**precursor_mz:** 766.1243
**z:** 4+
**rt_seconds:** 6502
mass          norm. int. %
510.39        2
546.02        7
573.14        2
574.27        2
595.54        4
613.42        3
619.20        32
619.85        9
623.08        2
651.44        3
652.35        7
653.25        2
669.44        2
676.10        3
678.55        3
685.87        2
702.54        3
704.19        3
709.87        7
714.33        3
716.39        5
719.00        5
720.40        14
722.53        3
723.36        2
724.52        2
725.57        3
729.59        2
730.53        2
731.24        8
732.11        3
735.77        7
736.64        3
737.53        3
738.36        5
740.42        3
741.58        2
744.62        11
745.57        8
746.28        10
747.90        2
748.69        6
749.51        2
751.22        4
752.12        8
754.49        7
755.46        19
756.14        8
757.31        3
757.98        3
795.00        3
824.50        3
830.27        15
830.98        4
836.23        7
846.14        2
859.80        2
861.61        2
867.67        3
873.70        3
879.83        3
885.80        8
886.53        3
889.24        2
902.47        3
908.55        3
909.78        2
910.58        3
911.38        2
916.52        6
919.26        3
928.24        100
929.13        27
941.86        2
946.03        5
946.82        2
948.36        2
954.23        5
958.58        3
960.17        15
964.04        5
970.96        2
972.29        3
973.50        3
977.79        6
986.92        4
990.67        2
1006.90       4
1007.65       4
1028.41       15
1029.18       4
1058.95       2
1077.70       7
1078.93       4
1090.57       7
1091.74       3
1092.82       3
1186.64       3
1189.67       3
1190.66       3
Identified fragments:
y17++: 928.24
y17+++: 619.20
y19++: 1028.41
y25+++: 960.17
b5: 574.27
y15++ or y22+++: 830.27
Interpretation: ALMEEYK(+43.01)VTVPVAIHLDHGSSFESC(+57.02)AK - medium / (+43.01)-ALMEEYKVTVPVAIHLDHGSSFESC(+57.02)AK - very low
Protein match: Probable fructose-bisphosphate aldolase (fbaA, P13243) | Taxon: Bacillus subtilis | Measured neutral mass: 3060.468 Da

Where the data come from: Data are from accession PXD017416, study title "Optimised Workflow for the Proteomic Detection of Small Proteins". Source species: Bacillus subtilis subsp. subtilis str. 168. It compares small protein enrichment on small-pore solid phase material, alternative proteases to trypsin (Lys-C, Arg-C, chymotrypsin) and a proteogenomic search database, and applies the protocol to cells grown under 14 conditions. Sample conditions: strain: 168 trp+; material: cells; extract: Lys-C digest; method: LTQ Orbitrap Elite, CID. Protein digestion was performed with trypsin. Fragmentation = CID. Fragment m/z values are accurate only to about 0.5.